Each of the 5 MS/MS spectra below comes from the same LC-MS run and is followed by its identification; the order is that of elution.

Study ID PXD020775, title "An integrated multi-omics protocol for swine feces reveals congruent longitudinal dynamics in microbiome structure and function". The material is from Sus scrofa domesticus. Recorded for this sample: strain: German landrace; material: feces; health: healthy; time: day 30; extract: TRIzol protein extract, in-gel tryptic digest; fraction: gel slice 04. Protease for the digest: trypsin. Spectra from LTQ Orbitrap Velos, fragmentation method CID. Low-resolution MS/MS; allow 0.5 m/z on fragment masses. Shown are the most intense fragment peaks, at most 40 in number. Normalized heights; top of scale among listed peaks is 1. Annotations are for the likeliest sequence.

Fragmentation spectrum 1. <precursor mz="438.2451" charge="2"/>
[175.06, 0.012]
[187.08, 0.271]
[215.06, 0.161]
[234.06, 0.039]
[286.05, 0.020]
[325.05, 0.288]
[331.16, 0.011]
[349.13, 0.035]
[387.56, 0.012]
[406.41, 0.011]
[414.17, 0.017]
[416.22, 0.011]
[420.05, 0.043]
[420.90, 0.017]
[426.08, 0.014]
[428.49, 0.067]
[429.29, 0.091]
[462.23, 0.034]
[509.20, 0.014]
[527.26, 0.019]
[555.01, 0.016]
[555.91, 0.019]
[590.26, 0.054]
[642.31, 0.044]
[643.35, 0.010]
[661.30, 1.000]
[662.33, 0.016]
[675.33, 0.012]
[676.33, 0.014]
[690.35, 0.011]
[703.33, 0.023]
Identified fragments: 234.06: y2 +SK | 349.13: y3 +N[+0.9840] | 462.23: y4 +L | 590.26: y5 +Q | 661.30: y6 +A | 215.06: b2 +TI | 642.31: b6 | 187.08: a2 | 429.29: precursor-H2O^2+ | 662.33: y6 isotope
Candidate peptides:
1. TIAQLN[+0.9840]SK [almost certain, 99%]
Modifications: deamidation on N6
Formula: C37H66N10O14
Residues the ladder does not order: T1-I2, S7-K8

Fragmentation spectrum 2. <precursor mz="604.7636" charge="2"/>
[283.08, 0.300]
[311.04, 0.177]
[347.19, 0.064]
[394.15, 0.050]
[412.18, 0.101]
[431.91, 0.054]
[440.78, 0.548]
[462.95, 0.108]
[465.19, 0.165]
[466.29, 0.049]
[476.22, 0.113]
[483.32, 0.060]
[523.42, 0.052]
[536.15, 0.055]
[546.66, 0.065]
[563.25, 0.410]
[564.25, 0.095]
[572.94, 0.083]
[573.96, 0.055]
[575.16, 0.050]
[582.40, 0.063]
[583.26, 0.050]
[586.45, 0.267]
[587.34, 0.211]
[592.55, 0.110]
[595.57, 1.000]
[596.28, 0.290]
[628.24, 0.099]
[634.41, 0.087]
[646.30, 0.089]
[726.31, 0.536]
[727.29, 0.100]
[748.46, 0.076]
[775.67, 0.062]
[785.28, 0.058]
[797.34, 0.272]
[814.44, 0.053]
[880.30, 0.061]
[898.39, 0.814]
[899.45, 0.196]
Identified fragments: 347.19: y3 +N[+0.9840]GR | 476.22: y4 +E | 563.25: y5 +S | 726.31: y6 +Y | 797.34: y7 +A | 898.39: y8 +T | 523.42: y9^2+ +F | 311.04: b2 +YF | 412.18: b3 +T | 483.32: b4 +A | 646.30: b5 +Y | 880.30: y8-H2O | 440.78: y8-H2O^2+ | 394.15: b3-H2O | 465.19: b4-H2O | 628.24: b5-H2O | 283.08: a2 | 595.57: precursor-H2O^2+ | 466.29: b4-H2O isotope | 564.25: y5 isotope | 727.29: y6 isotope | 899.45: y8 isotope
Candidate peptides:
1. YFTAYSEN[+0.9840]GR [highly likely, 95%]
Modifications: deamidation on N8
Formula: C54H73N13O19
Residues the ladder does not order: N8-R10

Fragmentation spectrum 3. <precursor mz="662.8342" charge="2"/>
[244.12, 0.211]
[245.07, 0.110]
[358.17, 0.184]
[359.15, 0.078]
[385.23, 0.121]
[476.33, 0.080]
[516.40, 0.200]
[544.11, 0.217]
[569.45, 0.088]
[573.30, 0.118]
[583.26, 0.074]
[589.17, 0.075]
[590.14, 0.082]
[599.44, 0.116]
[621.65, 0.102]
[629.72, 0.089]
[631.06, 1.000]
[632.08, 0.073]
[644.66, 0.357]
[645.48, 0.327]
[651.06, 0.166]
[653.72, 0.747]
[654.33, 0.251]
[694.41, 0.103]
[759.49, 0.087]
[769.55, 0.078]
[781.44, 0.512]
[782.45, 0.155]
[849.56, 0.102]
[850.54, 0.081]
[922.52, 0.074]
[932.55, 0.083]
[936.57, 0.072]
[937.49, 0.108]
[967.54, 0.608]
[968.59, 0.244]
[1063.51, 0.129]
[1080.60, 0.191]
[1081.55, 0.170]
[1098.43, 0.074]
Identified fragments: 244.12: y2 +PK | 694.41: y6 | 781.44: y7 +S | 967.54: y8 +W | 1080.60: y9 +L | 245.07: b2 +M[+15.9949]P | 358.17: b3 +L | 1081.55: b9 | 1063.51: b9-H2O or y9-NH3 | 653.72: precursor-H2O^2+ | 782.45: y7 isotope | 968.59: y8 isotope
Candidate peptides:
1. M[+15.9949]PLWSSYTVPK [almost certain, 99%]
Modifications: oxidation on M1
Formula: C62H93N13O17S
Residues the ladder does not order: M1-P2, S6-V9, P10-K11

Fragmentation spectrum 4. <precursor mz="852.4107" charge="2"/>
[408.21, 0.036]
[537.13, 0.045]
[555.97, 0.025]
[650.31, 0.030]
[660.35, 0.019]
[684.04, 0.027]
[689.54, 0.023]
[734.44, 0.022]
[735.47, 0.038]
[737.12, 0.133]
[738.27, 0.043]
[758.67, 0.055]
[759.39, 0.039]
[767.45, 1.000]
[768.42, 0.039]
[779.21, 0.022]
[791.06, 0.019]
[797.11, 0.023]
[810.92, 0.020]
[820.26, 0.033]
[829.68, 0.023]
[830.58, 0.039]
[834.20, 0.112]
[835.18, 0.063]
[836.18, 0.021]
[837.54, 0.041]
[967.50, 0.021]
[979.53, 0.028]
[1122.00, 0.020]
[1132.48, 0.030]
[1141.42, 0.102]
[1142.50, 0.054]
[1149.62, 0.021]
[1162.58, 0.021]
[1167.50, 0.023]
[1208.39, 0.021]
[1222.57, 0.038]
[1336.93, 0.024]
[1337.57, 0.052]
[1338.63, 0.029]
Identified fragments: 408.21: y3 +M[+15.9949]NK | 537.13: y4 +E | 650.31: y5 +L | 737.12: y6 +S | 979.53: y8 +Q[+0.9840]L | 1222.57: y10 +EN | 1337.57: y11 +D | 767.45: y13^2+ +PV | 967.50: b9 | 1167.50: b11 +SL | 1149.62: b11-H2O | 738.27: y6 isotope | 1338.63: y11 isotope
Candidate peptides:
1. GLPVDENQ[+0.9840]LSLEM[+15.9949]NK [highly likely, 85%]
2. GLPVDEN[+0.9840]QLSLEM[+15.9949]NK [less likely, 15%]
Modifications: deamidation on Q8 and oxidation on M13
Formula: C71H118N18O28S
Residues the ladder does not order: G1-L2, P3-V4, E6-N7, Q8-L9, M13-K15

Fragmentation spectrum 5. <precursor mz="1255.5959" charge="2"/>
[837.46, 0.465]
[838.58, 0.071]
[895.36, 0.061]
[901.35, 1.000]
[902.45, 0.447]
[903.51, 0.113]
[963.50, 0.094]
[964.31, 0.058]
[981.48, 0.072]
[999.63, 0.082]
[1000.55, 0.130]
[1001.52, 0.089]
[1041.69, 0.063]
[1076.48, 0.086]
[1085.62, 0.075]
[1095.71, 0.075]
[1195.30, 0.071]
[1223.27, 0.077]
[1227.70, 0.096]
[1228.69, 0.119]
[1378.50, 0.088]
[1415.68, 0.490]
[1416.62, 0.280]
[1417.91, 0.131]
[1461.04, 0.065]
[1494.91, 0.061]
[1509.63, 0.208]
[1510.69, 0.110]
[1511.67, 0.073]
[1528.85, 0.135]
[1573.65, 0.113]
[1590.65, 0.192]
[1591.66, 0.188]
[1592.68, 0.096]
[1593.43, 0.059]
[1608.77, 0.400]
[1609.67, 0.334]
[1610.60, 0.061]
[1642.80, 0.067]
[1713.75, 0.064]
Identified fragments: 901.35: y7 | 1000.55: y8 +V | 1227.70: y10 +NL | 1415.68: y12 +TS | 1528.85: y13 +I | 981.48: b9 | 1509.63: b14 | 1608.77: b15 +V | 963.50: b9-H2O | 1076.48: b10-H2O | 1378.50: b13-H2O | 1590.65: b15-H2O | 902.45: y7 isotope | 1001.52: y8 isotope | 1416.62: y12 isotope | 1510.69: b14 isotope | 1591.66: b15-H2O isotope | 1609.67: b15 isotope
Candidate peptides:
1. TSDSQYDALITSNLVPM[+15.9949]YEAFK as its M+1 isotope [highly likely, 90%]
Modifications: oxidation on M17
Formula: C111H169N25O39S
Residues the ladder does not order: T1-L9, T11-S12, N13-L14, P16-K22